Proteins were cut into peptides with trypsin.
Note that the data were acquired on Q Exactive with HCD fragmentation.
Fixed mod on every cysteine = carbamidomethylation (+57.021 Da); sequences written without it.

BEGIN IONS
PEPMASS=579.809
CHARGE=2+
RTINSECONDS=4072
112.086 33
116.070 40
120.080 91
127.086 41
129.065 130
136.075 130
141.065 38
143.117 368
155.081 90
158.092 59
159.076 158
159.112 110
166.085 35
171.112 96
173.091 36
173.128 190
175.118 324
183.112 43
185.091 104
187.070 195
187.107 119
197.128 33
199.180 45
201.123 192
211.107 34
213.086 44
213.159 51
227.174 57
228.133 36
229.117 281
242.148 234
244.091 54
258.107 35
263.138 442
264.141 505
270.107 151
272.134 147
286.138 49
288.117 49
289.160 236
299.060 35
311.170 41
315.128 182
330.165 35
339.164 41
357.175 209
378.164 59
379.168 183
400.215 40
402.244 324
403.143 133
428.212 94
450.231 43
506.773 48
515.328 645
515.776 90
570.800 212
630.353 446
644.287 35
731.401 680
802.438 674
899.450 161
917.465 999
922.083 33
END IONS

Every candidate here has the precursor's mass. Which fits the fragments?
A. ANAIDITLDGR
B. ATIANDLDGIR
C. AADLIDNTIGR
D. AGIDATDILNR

Chosen: D (AGIDATDILNR). b and y ions that find a matching peak: 1 for A, 2 for B, 2 for C and 14 for D.

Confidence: 99%
Labelled peaks:
m/z 917.465: y8
m/z 731.401: y6
m/z 802.438: y7
m/z 515.328: y4
m/z 630.353: y5
m/z 143.117: int. GI-CO
m/z 402.244: y3
m/z 175.118: y1
m/z 229.117: int. ID
m/z 289.160: y2
m/z 242.148: b3
m/z 570.800: precursor-H2O 2+
m/z 357.175: b4
m/z 187.070: int. DA
m/z 201.123: int. ID-CO
m/z 899.450: y8-H2O
m/z 159.076: int. DA-CO
m/z 270.107: int. DAT-H2O
m/z 272.134: y2-NH3
m/z 403.143: int. DATD
m/z 129.065: b2
m/z 171.112: int. GI
m/z 428.212: b5
m/z 155.081: int. AT-H2O
m/z 515.776: y9 2+
m/z 158.092: y1-NH3
m/z 227.174: int. IL
m/z 288.117: int. DAT
m/z 286.138: int. GID
m/z 506.773: y9-H2O 2+
m/z 199.180: int. IL-CO
m/z 450.231: y8-H2O 2+
m/z 339.164: b4-H2O
m/z 400.215: a5
m/z 173.091: int. AT
m/z 228.133: int. LN
m/z 330.165: int. TDI
m/z 644.287: b7
m/z 112.086: imm. R-NH3